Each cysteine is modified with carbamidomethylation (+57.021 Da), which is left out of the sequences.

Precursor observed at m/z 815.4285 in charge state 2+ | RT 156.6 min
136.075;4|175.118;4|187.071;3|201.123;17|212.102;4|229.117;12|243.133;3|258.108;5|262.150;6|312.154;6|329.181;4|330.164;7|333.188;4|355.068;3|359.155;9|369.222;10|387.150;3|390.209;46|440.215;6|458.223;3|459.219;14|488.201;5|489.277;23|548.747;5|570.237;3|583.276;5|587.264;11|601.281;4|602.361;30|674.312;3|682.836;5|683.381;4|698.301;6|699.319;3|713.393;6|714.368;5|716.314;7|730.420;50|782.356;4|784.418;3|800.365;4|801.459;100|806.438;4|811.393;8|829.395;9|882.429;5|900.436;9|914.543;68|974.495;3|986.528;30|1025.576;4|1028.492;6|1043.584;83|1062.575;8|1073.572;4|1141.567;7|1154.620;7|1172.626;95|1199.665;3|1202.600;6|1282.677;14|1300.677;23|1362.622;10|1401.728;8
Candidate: DLTQEELAQLVGASR
Match confidence: secure, 99%
Alternatives: none in contention
Mods: none
Calculated mass: 1628.8370 Da
Error: +3.4 ppm
Matched intensity: 83%
Bonds covered: 13 of 14
Observed mass: 1628.842 Da
Specificity: one end was not made by the enzyme
Order taken from the database: D1-L2
Peaks accounted for: 175.118 = y1 +R, 262.150 = y2 +S, 333.188 = y3 +A, 390.209 = y4 +G, 489.277 = y5 +V, 602.361 = y6 +L, 730.420 = y7 +Q, 801.459 = y8 +A, 914.543 = y9 +L, 1043.584 = y10 +E, 1172.626 = y11 +E, 1300.677 = y12 +Q, 1401.728 = y13 +T, 229.117 = b2 +DL, 330.164 = b3 +T, 458.223 = b4 +Q, 587.264 = b5 +E, 716.314 = b6 +E, 829.395 = b7 +L, 900.436 = b8 +A, 1028.492 = b9 +Q, 1141.567 = b10 +L, 713.393 = y7-NH3, 784.418 = y8-NH3, 1025.576 = y10-H2O, 1154.620 = y11-H2O, 1282.677 = y12-H2O, 312.154 = b3-H2O, 440.215 = b4-H2O, 570.237 = b5-NH3, 698.301 = b6-H2O, 811.393 = b7-H2O, 882.429 = b8-H2O, 201.123 = a2, 243.133 = EL internal, 258.108 = QE internal, 359.155 = TQE internal, 387.150 = QEE internal, 488.201 = TQEE internal

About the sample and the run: The sample originates from Schaalia odontolytica. Sample details: material: cell wall; medium: brain heart infusion (BHI) broth; time: 24 h growth; extract: mutanolysin-released cell wall proteins. Enzyme: trypsin. Measured on Orbitrap Fusion.